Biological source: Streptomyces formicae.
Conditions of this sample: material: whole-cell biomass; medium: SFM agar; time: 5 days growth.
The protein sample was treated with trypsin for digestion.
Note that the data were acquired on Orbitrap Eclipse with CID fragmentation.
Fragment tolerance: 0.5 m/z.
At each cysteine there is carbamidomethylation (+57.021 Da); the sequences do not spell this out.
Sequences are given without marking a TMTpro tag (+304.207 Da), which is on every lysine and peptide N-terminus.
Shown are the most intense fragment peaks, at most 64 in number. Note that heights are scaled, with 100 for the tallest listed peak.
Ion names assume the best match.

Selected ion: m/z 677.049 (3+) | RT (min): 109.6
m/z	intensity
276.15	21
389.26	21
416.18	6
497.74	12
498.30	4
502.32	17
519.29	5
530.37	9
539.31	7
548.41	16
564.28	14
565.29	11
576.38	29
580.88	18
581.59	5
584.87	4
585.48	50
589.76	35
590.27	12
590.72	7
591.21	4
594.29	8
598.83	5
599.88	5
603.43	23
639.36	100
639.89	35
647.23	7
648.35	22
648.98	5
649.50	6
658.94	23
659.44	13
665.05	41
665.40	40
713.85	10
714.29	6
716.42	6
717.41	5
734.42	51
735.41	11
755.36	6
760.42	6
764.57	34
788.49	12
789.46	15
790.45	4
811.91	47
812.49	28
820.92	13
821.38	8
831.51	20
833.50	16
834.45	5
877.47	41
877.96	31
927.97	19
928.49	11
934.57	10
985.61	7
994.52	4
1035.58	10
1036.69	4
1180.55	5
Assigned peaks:
276.15: y2 +TR
389.26: y3 +L
502.32: y4 +I
603.43: y5 +T
734.42: y6 +M
833.50: y7 +V
934.57: y8 +T
1035.58: y9 +T
599.88: y10^2 +Y
647.23: b4
760.42: b5 +L
831.51: b6 +A
994.52: b7 +Y
497.74: b7^2
548.41: b8^2 +T
598.83: b9^2 +T
648.35: b10^2 +V
713.85: b11^2 +M
764.57: b12^2 +T
820.92: b13^2 +I
877.47: b14^2 +L
927.97: b15^2 +T
716.42: y6-18
539.31: b8-18^2
589.76: b9-18^2
639.36: b10-18^2
755.36: b12-18^2
811.91: b13-18^2
735.41: y6 13C
834.45: y7 13C
1036.69: y9 13C
Proposed sequence: IGGDLAYTTVMTILTR
Match probability: 0.99
Mods: only the fixed ones
Explained intensity: 56%
Cleavages seen: 12 of 15
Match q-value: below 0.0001
From protein: Transcriptional regulator, MecI family (KY5_0444c, A0A291Q1J5)
Location: 45-60
Taxon: Streptomyces formicae
Neutral mass: 2028.125 Da
Order not shown by the fragments: I1-D4